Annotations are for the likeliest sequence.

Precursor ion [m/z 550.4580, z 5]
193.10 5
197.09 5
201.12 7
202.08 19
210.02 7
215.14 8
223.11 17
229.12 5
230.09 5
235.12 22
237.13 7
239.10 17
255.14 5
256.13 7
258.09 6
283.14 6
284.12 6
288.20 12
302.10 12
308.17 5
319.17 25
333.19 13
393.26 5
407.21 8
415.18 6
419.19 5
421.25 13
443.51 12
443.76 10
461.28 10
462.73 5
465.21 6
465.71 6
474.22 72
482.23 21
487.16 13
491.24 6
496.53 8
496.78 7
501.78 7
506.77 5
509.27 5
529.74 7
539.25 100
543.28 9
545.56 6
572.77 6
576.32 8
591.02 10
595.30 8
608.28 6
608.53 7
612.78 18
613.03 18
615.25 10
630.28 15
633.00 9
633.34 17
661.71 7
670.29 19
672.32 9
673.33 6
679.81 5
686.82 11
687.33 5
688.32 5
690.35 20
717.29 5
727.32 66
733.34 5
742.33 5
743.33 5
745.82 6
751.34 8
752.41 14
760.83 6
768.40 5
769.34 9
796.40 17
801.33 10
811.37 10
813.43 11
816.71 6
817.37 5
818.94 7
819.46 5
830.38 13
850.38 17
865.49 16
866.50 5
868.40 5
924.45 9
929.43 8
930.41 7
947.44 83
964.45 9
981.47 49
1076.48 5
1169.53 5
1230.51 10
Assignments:
| m/z | ion |
|---|---|
| 333.19 | y2 |
| 461.28 | y3 |
| 576.32 | y4 |
| 690.35 | y5 |
| 850.38 | y6 |
| 947.44 | y7 |
| 474.22 | y7++ |
| 1076.48 | y8 |
| 688.32 | y11++ |
| 745.82 | y12++ |
| 733.34 | y18+++ |
| 816.71 | y20+++ |
| 202.08 | b2 |
| 687.33 | b12++ |
| 482.23 | b13+++ |
| 673.33 | y5-NH3 |
| 929.43 | y7-H2O |
| 930.41 | y7-NH3 |
| 465.21 | y7-H2O++ |
| 465.71 | y7-NH3++ |
| 529.74 | y8-H2O++ |
| 679.81 | y11-NH3++ |
| 283.14 | b3-H2O |
| 302.10 | internal-DAD |
| 415.18 | internal-DADL |
| 487.16 | internal-PC[+57.0215]ND |
| 615.25 | internal-PC[+57.0215]NDK |
| 801.33 | internal-PC[+57.0215]NDKW |
ID: NSVSYNHTNIKDADLEPC[+57.0215]NDKWK (firm, 99%)
Modified residues: carbamidomethylation on C18; Monoisotopic mass: 2747.2609 Da; Neutral mass: 2747.254 Da

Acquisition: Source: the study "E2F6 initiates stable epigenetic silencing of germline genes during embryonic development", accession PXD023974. The sample comes from Mus musculus. Conditions of this sample: strain: E14TG2a embryonic stem cells; material: nuclear extract; genotype: 3xHA-E2F6 expressing; treatment: anti-HA immunoprecipitation. Acquired on Q Exactive Plus.